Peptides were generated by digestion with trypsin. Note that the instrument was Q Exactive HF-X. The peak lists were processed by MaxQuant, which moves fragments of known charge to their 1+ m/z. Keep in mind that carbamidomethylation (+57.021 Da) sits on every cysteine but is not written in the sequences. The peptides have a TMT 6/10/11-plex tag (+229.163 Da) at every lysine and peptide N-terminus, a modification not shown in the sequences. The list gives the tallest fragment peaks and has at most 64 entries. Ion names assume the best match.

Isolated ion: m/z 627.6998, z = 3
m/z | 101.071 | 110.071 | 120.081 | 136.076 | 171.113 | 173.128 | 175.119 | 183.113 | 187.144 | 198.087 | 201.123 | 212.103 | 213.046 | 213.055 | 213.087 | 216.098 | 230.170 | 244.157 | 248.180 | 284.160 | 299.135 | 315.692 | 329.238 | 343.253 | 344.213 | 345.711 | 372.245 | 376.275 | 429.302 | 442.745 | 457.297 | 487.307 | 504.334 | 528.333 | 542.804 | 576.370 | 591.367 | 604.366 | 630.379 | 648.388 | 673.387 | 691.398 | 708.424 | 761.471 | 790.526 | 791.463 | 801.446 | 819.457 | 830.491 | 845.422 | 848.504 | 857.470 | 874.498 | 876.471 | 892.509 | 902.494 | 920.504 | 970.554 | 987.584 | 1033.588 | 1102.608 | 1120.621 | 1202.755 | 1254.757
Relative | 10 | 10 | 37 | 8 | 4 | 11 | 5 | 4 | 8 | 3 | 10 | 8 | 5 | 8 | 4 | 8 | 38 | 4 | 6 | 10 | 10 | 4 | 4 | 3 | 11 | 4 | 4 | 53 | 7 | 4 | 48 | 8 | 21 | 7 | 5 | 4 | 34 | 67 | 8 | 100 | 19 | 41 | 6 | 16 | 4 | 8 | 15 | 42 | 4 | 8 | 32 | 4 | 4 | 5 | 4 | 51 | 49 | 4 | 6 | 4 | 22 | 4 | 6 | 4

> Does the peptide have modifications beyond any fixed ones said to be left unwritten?
Negative.

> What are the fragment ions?
376.275 y1, 504.334 y2, 591.367 y3, 648.388 y4, 761.471 y5, 848.504 y6, 344.213 b1, 457.297 b2, 604.366 b3, 691.398 b4, 819.457 b5, 920.504 b6, 1033.588 b7, 1120.621 b8, 487.307 y2-NH3, 244.157 y2-NH3^2, 630.379 y4-H2O, 315.692 y4-H2O^2, 830.491 y6-H2O, 673.387 b4-H2O, 801.446 b5-H2O, 902.494 b6-H2O, 1102.608 b8-H2O, 429.302 a2, 576.370 a3, 791.463 a5, 892.509 a6, 171.113 internal LG, 173.128 internal LS-CO, 183.113 internal LS-H2O, 198.087 internal SQ-H2O, 201.123 internal LS, 216.098 internal SQ, 101.071 Q immonium, 120.081 F immonium, 230.170 cleaved tag

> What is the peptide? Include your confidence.
#1 NLFSQTLSLGSQK (prob. 0.99)

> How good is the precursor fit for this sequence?
theoretical_mz=627.6997; error=+0.1 ppm.

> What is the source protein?
NAD-dependent protein deacetylase sirtuin-2 (SIRT2, Q8IXJ6), residues 43 to 55.

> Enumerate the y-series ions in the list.
y1, y2, y3, y4, y5 and y6.

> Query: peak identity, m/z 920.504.
Ion: b6. m/z: 920.504. Corresponds to the first 6 residues (NLFSQT), charge 1+.